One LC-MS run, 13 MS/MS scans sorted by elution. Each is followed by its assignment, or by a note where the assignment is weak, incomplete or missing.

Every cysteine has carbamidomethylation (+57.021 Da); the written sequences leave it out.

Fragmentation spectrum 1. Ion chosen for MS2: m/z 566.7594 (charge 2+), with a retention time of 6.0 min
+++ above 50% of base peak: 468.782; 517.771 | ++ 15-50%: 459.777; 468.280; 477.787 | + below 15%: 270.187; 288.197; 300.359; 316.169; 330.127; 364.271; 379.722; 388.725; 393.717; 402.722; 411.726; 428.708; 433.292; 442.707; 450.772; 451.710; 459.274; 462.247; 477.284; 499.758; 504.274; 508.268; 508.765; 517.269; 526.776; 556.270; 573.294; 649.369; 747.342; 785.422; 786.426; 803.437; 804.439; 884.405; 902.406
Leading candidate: R(+6)S(ph)K(+4)S(ph)SEHK(+4)
ID confidence: very likely, 85%
Other possibilities: R(+6)S(ph)K(+4)SS(ph)EHK(+4) (long shot, 5%)
PTMs: a heavy SILAC label on R1, phosphorylation on S2, a SILAC label on K3, phosphorylation on S4 and a SILAC label on K8; Mass error: +1.8 ppm; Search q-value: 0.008
Assignments (top candidate):
- 288.197: y2
- 504.274: y4
- 330.127: b2
- 462.247: b3
- 270.187: y2-H2O
- 573.294: y5-H3PO4
- 364.271: b3-H3PO4
- 747.342: b6-H3PO4
- 884.405: b7-H3PO4
- 442.707: b7-H3PO4^2+
- 517.771: prec-H3PO4^2+

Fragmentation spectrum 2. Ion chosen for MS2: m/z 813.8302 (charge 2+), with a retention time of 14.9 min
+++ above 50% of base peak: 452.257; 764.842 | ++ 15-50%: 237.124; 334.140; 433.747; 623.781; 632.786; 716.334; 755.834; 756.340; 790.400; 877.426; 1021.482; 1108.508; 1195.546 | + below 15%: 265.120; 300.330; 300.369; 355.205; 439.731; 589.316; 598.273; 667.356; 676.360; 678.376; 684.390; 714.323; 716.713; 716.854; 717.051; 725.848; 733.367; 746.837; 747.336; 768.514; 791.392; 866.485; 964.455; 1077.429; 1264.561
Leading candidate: TYS(ph)SSGSSGGSHPSSR(+6)
ID confidence: near certain, 99%
PTMs: phosphorylation on S3 and a heavy SILAC label on R16; Mass error: +2.7 ppm; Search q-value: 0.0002
Assignments:
- 355.205: y3
- 452.257: y4
- 589.316: y5
- 733.367: y7
- 790.400: y8
- 877.426: y9
- 964.455: y10
- 1021.482: y11
- 1108.508: y12
- 1195.546: y13
- 598.273: y13^2+
- 265.120: b2
- 1264.561: y14-H3PO4
- 632.786: y14-H3PO4^2+
- 714.323: y15-H3PO4^2+
- 334.140: b3-H3PO4
- 1077.429: b12-H3PO4
- 237.124: a2
- 764.842: prec-H3PO4^2+

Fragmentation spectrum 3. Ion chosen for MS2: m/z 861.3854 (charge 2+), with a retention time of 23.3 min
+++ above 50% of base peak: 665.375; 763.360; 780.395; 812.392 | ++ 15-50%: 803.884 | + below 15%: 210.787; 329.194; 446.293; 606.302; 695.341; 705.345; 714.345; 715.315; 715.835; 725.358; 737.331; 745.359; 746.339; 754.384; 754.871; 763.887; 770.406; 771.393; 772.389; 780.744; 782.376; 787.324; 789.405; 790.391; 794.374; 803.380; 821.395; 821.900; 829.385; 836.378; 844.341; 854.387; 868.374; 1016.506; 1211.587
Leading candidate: SSGS(ph)LGHR(+6)PSQEM(ox)DK(+4)
ID confidence: toss-up, 60%
Other possibilities: S(ph)SGSLGHR(+6)PSQEM(ox)DK(+4) (long shot, 20%)
Assignments (top candidate):
- 854.387: y7
- 1016.506: y8
- 868.374: b8
- 790.391: y7-CH4SO
- 836.378: y7-H2O
- 725.358: y13-H3PO4^2+
- 770.406: b8-H3PO4
- 1211.587: b12-H3PO4
- 606.302: b12-H3PO4^2+
- 737.331: b14-H3PO4^2+
- 812.392: prec-H3PO4^2+
- 829.385: prec-CH4SO^2+

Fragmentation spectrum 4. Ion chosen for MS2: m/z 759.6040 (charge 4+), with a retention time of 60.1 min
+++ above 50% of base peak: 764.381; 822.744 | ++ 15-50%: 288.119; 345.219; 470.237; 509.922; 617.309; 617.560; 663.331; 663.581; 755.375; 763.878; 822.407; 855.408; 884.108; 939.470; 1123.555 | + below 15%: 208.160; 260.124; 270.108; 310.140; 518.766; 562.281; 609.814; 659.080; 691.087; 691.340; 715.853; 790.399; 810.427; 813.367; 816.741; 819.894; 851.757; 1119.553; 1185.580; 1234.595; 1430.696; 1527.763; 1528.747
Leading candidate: TGEPSPPHDILHEPPDVVS(ph)DDEK(+4)DHGK(+4)
ID confidence: very likely, 90%
PTMs: phosphorylation on S19, a SILAC label on K23 and a SILAC label on K27; Mass error: +2.4 ppm; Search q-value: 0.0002
Assignments:
- 208.160: y2
- 345.219: y3
- 813.367: y14^2+
- 855.408: y22^3+
- 288.119: b3
- 1119.553: y10-H3PO4
- 609.814: y11-H3PO4^2+
- 1430.696: y13-H3PO4
- 715.853: y13-H3PO4^2+
- 1527.763: y14-H3PO4
- 764.381: y14-H3PO4^2+
- 270.108: b3-H2O
- 260.124: a3
- 310.140: int PPD

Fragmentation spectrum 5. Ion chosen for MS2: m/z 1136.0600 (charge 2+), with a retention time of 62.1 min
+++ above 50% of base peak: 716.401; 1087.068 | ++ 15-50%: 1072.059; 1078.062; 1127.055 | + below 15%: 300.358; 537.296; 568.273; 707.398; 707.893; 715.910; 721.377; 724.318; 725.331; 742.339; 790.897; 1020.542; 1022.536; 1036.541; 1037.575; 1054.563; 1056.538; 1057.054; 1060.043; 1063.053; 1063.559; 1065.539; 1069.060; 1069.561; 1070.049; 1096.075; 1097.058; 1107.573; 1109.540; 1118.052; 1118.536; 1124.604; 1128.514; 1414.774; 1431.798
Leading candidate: ELAGNTSS(ph)PPLSPGR(+6)PSPMQR(+6)
ID confidence: likely, 80%
Assignments:
- 537.296: y4
- 721.377: y6
- 1037.575: y9
- 1124.604: y10
- 1431.798: y13
- 716.401: y13^2+
- 1020.542: y9-NH3
- 1107.573: y10-NH3
- 1414.774: y13-NH3
- 707.398: y13-H2O^2+
- 707.893: y13-NH3^2+
- 790.897: y14-H2O^2+
- 568.273: b6-H2O
- 742.339: b8-H3PO4
- 1087.068: prec-H3PO4^2+
- 1127.055: prec-H2O^2+

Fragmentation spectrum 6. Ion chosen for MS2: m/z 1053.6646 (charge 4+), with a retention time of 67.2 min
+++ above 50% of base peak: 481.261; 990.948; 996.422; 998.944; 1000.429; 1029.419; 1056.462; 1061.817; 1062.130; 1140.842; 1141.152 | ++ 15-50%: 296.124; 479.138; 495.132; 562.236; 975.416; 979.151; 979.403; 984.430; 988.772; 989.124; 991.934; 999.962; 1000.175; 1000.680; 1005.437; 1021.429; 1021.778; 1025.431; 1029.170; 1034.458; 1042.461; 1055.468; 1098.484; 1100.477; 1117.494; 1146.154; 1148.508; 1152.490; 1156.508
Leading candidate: MS(ph)PTYSS(ph)DPESSDYGHVQSPPSCTSPHQM(ox)YVDHYR(+6)
ID confidence: long shot, 10%
Other possibilities: MS(ph)PTYSSDPESS(ph)DYGHVQSPPSCTSPHQM(ox)YVDHYR(+6) (long shot, 10%); MS(ph)PTYSSDPES(ph)SDYGHVQSPPSCTSPHQM(ox)YVDHYR(+6) (long shot, 10%); MS(ph)PTYS(ph)SDPESSDYGHVQSPPSCTSPHQM(ox)YVDHYR(+6) (long shot, 5%)
Assignments (top candidate):
- 481.261: y3
- 1005.437: y7
- 998.944: y16^2+
- 1042.461: y17^2+
- 979.151: y33^4+
- 479.138: b4-H2O
- 562.236: b5-H3PO4
- 1029.170: prec-H3PO4^4+
- 979.403: y33^4+ isotope
- 1029.419: prec-H3PO4^4+ isotope

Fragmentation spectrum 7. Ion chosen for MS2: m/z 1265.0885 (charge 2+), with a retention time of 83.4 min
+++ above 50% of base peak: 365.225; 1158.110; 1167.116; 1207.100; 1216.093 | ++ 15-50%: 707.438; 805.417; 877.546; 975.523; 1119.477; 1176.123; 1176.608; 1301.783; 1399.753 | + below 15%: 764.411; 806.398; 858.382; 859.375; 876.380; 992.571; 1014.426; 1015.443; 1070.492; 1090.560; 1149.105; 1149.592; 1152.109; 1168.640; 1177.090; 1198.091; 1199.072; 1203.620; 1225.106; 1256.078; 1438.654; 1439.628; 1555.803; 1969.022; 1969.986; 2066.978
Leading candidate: AGMSSNQSISS(ph)PVLDAVPR(+6)T(ph)PSR(+6)
ID confidence: likely, 80%
Assignments:
- 365.225: y3
- 805.417: y6
- 975.523: y8
- 1090.560: y9
- 1203.620: y10
- 1399.753: y12
- 876.380: b9
- 1439.628: b14
- 707.438: y6-H3PO4
- 877.546: y8-H3PO4
- 992.571: y9-H3PO4
- 1301.783: y12-H3PO4
- 1555.803: y14-H3PO4
- 858.382: b9-H2O
- 859.375: b9-NH3
- 2066.978: b20-H3PO4
- 1216.093: prec-H3PO4^2+
- 1256.078: prec-H2O^2+

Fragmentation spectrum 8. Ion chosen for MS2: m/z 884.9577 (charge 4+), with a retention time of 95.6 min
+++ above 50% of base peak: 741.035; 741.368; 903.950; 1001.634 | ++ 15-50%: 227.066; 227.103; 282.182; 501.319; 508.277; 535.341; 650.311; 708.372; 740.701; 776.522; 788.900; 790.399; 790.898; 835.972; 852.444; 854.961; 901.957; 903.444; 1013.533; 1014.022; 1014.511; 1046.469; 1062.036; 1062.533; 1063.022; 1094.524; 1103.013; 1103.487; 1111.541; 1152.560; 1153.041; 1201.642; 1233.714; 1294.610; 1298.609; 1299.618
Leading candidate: K(+4)DQATENTS(ph)PLNTPHTSANLVMTPQGQLLTLK(+4)
ID confidence: long shot, 35%
Other possibilities: K(+4)DQAT(ph)ENTSPLNTPHTSANLVMTPQGQLLTLK(+4) (long shot, 5%); K(+4)DQATENTSPLNT(ph)PHTSANLVMTPQGQLLTLK(+4) (long shot, 5%); K(+4)DQATENT(ph)SPLNTPHTSANLVMTPQGQLLTLK(+4) (long shot, 5%)
Assignments (top candidate):
- 776.522: y7
- 1001.634: y9
- 501.319: y9^2+
- 1233.714: y11
- 1046.469: b19^2+
- 1103.013: b20^2+
- 1152.560: b21^2+

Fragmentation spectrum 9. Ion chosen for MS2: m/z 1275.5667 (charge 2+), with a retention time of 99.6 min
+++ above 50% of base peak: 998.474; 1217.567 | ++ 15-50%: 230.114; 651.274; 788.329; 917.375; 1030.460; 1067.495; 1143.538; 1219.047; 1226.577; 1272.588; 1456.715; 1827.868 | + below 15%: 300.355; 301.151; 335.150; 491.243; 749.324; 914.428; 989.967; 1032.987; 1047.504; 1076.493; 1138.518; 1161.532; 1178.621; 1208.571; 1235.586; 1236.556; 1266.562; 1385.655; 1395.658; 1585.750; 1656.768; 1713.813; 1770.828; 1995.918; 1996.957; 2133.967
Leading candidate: SAAASS(ph)PAGGGAEALELLEHCGVCR
ID confidence: near certain, 98%
PTMs: phosphorylation on S6; Mass error: +5.8 ppm
Assignments:
- 335.150: y2
- 491.243: y4
- 651.274: y5
- 788.329: y6
- 917.375: y7
- 1030.460: y8
- 1143.538: y9
- 1272.588: y10
- 1385.655: y11
- 1456.715: y12
- 1585.750: y13
- 1656.768: y14
- 1713.813: y15
- 1770.828: y16
- 1827.868: y17
- 914.428: y17^2+
- 1995.918: y19
- 998.474: y19^2+
- 230.114: b3
- 301.151: b4
- 989.967: y19-NH3^2+
- 1032.987: y20-H3PO4^2+
- 1076.493: y21-H3PO4^2+
- 1226.577: prec-H3PO4^2+
- 1266.562: prec-H2O^2+

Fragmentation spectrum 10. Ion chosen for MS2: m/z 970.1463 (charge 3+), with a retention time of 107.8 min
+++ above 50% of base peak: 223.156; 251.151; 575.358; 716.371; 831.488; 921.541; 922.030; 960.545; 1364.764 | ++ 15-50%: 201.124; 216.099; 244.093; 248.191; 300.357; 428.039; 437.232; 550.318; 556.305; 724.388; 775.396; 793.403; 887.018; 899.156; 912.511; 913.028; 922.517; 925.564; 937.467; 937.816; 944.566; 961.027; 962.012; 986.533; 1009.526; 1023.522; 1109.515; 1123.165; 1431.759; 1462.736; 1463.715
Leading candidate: HLWLSSS(ph)PPDNK(+4)PGGDLPALS(ph)PSPIR(+6)
ID confidence: likely, 80%
Other possibilities: HLWLS(ph)SSPPDNK(+4)PGGDLPALS(ph)PSPIR(+6) (long shot, 5%)
Assignments (top candidate):
- 575.358: y5
- 1023.522: y9
- 1462.736: y14
- 1009.526: y19^2+
- 251.151: b2
- 437.232: b3
- 550.318: b4
- 724.388: b6
- 925.564: y9-H3PO4
- 1364.764: y14-H3PO4
- 960.545: y19-H3PO4^2+
- 793.403: b7-H3PO4
- 223.156: a2
- 937.467: prec-H3PO4^3+
- 556.305: int PPDNK(+4)

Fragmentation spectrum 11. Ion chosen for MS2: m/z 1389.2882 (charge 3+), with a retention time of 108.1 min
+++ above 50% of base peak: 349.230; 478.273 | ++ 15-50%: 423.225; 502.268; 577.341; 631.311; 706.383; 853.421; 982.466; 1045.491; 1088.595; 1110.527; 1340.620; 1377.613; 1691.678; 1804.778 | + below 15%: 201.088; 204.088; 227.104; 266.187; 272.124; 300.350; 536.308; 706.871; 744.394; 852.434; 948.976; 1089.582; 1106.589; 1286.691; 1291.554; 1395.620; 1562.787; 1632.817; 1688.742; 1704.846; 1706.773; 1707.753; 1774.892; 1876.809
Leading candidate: EPPPVELK(+4)PDPTS(ph)GMAAAEAEAALSESS(ph)EQEM(ox)EVEPAR(+6)
ID confidence: long shot, 25%
Other possibilities: EPPPVELK(+4)PDPTS(ph)GMAAAEAEAALSES(ph)SEQEM(ox)EVEPAR(+6) (long shot, 20%); EPPPVELK(+4)PDPT(ph)SGMAAAEAEAALSESS(ph)EQEM(ox)EVEPAR(+6) (long shot, 10%); EPPPVELK(+4)PDPTSGMAAAEAEAALS(ph)ESS(ph)EQEM(ox)EVEPAR(+6) (long shot, 10%)
Assignments (top candidate):
- 349.230: y3
- 478.273: y4
- 577.341: y5
- 706.383: y6
- 853.421: y7
- 982.466: y8
- 1110.527: y9
- 227.104: b2
- 1395.620: y12-H3PO4
- 502.268: b5-H2O
- 631.311: b6-H2O
- 744.394: b7-H2O
- 1088.595: b10-H2O
- 1089.582: b10-NH3
- 1286.691: b12-H2O
- 1632.817: b16-H3PO4
- 852.434: b17-H3PO4^2+
- 1774.892: b18-H3PO4
- 201.088: int AE
- 272.124: int AAE
- 423.225: int PPVE
- 536.308: int PPVEL

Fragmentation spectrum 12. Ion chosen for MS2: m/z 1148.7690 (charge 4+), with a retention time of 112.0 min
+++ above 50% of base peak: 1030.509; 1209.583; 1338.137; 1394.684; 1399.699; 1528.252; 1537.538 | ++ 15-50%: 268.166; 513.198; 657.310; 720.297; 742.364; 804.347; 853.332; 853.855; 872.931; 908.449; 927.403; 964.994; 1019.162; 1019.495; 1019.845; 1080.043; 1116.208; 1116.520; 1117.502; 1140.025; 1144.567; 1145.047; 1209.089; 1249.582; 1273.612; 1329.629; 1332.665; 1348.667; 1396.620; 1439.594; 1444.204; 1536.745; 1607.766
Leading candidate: ADS(ph)QEPSHFDSQQPAVLEEEEVMIAHAHPQEVYNEYVPR(+6)
ID confidence: toss-up, 50%
Other possibilities: ADSQEPSHFDS(ph)QQPAVLEEEEVMIAHAHPQEVYNEYVPR(+6) (long shot, 20%); ADSQEPS(ph)HFDSQQPAVLEEEEVMIAHAHPQEVYNEYVPR(+6) (long shot, 15%)
Assignments (top candidate):
- 1399.699: y11
- 1536.745: y12
- 872.931: y14^2+
- 908.449: y15^2+
- 964.994: y16^2+
- 1030.509: y17^2+
- 1080.043: y18^2+
- 1144.567: y19^2+
- 1209.089: y20^2+
- 1273.612: y21^2+
- 1338.137: y22^2+
- 1394.684: y23^2+
- 1444.204: y24^2+
- 1528.252: y26^2+
- 1019.162: y26^3+
- 853.332: b15^2+
- 1329.629: y22-NH3^2+
- 513.198: b5-H3PO4
- 1439.594: b13-H3PO4
- 720.297: b13-H3PO4^2+
- 804.347: b15-H3PO4^2+
- 268.166: int PAV
- 1019.495: y26^3+ isotope
- 1209.583: y20^2+ isotope

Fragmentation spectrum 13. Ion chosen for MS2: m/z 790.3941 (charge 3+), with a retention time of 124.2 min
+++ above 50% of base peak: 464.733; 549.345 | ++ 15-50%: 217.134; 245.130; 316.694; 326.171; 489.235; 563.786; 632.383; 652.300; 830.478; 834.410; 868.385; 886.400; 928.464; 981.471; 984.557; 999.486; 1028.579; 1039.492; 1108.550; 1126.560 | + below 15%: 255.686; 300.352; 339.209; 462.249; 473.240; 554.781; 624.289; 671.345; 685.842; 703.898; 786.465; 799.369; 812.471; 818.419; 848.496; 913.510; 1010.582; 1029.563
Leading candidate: FPLDYYSIPFPTPTT(ph)PLTGR(+6)
ID confidence: very likely, 95%
PTMs: phosphorylation on T15 and a heavy SILAC label on R20; Mass error: +4.9 ppm
Assignments:
- 339.209: y3
- 549.345: y5
- 928.464: y8
- 464.733: y8^2+
- 1126.560: y10
- 563.786: y10^2+
- 685.842: y12^2+
- 245.130: b2
- 473.240: b4
- 799.369: b6
- 886.400: b7
- 999.486: b8
- 632.383: y6-H3PO4
- 316.694: y6-H3PO4^2+
- 830.478: y8-H3PO4
- 1028.579: y10-H3PO4
- 1108.550: y10-H2O
- 554.781: y10-H2O^2+
- 868.385: b7-H2O
- 981.471: b8-H2O
- 217.134: a2
- 326.171: int PLD
- 489.235: int PLDY
- 652.300: int PLDYY

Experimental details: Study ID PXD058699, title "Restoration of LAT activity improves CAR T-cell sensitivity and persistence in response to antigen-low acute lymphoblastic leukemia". Biological source: Homo sapiens. Experimental condition: strain: Jurkat (CD22BBz CAR clone) co-incubated with NALM6; material: cells; time: 15 min co-incubation; extract: phosphopeptides (TiO2 and Fe-NTA enrichment); fraction: high pH fraction 11. Protein cleavage by trypsin. The spectra come from Q Exactive HF-X, and fragmentation was by HCD.